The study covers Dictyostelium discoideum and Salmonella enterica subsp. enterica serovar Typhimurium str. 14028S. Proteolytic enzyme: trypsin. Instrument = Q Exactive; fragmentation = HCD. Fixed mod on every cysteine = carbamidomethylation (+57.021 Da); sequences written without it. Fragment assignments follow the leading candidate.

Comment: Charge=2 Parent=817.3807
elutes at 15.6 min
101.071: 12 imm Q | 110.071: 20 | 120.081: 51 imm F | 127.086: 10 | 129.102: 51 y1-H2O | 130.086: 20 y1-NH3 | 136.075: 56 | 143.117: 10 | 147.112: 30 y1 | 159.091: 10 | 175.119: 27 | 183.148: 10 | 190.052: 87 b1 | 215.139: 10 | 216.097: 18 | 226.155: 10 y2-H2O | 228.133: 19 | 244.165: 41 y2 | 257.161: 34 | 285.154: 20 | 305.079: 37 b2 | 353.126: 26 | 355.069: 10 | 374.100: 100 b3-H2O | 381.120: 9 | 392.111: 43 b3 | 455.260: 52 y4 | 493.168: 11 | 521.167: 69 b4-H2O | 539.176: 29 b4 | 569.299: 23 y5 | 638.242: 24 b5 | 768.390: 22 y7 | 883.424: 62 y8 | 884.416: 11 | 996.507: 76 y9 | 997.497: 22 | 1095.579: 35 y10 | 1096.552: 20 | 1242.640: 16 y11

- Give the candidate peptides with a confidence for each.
    [Acetyl]-M[Oxidation]DSFVLDAQNPNPK [0.99]

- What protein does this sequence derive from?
  COP9 signalosome complex subunit 3 (csn3, Q54E53, Dictyostelium discoideum), residues 1 to 14.

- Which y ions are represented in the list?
  y1, y2, y4, y5, y7, y8, y9, y10 and y11.

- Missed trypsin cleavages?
  It has none.